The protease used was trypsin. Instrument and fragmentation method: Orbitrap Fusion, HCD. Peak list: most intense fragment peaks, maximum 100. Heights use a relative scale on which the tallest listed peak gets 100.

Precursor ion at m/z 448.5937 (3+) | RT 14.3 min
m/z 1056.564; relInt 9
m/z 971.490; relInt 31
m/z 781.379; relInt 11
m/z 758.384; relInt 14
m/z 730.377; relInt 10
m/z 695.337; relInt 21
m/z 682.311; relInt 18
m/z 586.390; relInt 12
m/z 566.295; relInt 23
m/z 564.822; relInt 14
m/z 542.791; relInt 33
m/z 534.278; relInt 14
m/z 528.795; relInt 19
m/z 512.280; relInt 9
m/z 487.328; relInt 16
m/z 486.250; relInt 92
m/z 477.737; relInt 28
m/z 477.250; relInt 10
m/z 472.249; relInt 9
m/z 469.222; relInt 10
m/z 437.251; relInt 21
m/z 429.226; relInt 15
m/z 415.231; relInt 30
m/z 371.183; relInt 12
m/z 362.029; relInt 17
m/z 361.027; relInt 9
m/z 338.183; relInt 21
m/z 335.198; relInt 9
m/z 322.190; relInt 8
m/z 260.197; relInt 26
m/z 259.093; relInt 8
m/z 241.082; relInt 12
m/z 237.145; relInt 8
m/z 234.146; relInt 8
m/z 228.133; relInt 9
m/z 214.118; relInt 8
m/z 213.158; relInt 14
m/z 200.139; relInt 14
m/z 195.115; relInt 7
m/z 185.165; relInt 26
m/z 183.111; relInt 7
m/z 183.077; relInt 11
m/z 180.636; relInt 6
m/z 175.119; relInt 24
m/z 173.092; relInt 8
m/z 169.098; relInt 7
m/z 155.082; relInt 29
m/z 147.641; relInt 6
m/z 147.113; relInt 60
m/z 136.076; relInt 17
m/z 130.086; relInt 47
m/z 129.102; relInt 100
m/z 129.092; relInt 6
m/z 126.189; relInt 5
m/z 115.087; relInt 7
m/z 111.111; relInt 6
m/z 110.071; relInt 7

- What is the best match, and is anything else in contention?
  SKREQEVNILK
ID confidence: very strong

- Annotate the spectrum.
  129.102 y1-H2O, 486.250 b8²⁺, 147.113 y1, 130.086 y1-NH3, 542.791 b9²⁺, 971.490 b8, 477.737 b8-NH3²⁺, 260.197 y2, 487.328 y4, 429.226 b7²⁺, 200.139 internal NI-CO, 564.822 y9²⁺, 534.278 b9-NH3²⁺, 758.384 b6, 586.390 y5, 371.183 b6-NH3²⁺, 477.250 b8-H2O²⁺, 228.133 internal NI, 214.118 internal VN

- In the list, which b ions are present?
  b6, b7, b8 and b9.

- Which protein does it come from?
  Myosin-9 (MYH9, P35579), residues 1163 to 1173.

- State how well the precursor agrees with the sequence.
  Error +1.8 ppm vs. calculated m/z 448.5929.